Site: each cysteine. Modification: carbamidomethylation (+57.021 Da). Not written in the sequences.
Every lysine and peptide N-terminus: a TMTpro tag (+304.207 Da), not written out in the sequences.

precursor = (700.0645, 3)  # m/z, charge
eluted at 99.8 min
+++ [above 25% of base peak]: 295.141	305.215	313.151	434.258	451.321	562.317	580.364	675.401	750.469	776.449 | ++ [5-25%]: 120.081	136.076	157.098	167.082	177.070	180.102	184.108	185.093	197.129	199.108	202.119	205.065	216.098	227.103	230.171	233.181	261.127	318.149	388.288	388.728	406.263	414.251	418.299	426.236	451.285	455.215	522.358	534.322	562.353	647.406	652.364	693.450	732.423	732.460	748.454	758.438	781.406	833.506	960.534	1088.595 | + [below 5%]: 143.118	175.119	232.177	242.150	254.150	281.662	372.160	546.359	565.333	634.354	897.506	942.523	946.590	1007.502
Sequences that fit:
  EQLTPSQLM(+15.99)GLEK, probability 99%
Backbone bonds with an ion: 11 of 12
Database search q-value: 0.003
From protein: Transcription factor A, mitochondrial (Tfam, Q91ZW1)
Position in protein: 118-130
Residues the ladder does not order: P5-S6
Interpreted peaks:
y1 451.321
y2 580.364
y3 693.450
y4 750.469
y5 897.506
b1 434.258
b2 562.317
b3 675.401
b4 776.449
b6 960.534
b7 1088.595
y2-H2O 562.353
y4-H2O 732.460
y5-CH4SO 833.506
y6-CH4SO 946.590
b4-H2O 758.438
b6-H2O 942.523
a1 406.263
a2 534.322
a3 647.406
a4 748.454
internal PS-CO 157.098
internal PS-H2O 167.082
internal M(+15.99)G-CO 177.070
internal PS 185.093
internal TP 199.108
internal M(+15.99)G 205.065
internal SQ 216.098
internal QL 242.150
internal LM(+15.99) 261.127
internal PSQ-H2O 295.141
internal PSQ 313.151
internal LM(+15.99)G 318.149
internal PSQL 426.236
whole tag 305.215

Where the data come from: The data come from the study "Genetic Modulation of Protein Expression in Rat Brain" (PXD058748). The sample was obtained from Rattus norvegicus. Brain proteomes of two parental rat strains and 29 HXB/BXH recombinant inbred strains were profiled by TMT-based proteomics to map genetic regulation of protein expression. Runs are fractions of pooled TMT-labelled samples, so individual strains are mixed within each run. The sample: material: whole brain. Protease: trypsin. Acquisition: HCD on Orbitrap Fusion.